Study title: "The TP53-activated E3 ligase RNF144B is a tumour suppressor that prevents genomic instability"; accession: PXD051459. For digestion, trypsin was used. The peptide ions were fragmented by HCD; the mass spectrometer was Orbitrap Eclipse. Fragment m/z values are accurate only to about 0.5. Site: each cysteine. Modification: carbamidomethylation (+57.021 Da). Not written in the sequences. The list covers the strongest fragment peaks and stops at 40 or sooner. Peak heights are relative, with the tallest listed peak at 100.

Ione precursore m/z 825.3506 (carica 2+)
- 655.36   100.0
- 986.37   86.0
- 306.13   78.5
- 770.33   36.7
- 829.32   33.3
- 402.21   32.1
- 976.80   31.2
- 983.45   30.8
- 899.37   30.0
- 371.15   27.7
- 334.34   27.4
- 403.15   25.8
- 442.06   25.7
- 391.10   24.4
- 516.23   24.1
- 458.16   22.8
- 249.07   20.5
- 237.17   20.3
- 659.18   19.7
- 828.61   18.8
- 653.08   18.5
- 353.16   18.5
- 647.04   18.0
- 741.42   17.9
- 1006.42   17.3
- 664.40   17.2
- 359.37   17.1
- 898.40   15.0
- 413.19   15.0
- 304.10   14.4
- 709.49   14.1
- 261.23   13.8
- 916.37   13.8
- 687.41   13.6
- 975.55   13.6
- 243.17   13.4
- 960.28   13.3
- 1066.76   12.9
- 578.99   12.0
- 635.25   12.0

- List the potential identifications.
  AAYLNMSEDPSHPSM
Match confidence: 0.99

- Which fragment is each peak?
  237.17 (y2), 655.36 (y6), 770.33 (y7), 899.37 (y8), 986.37 (y9), 306.13 (b3), 664.40 (b6), 516.23 (b5-17)

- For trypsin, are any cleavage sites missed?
  None were missed.

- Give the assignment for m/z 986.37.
  The peak at m/z 986.37 belongs to y9, i.e. the last 9 residues (SEDPSHPSM), charge 1+.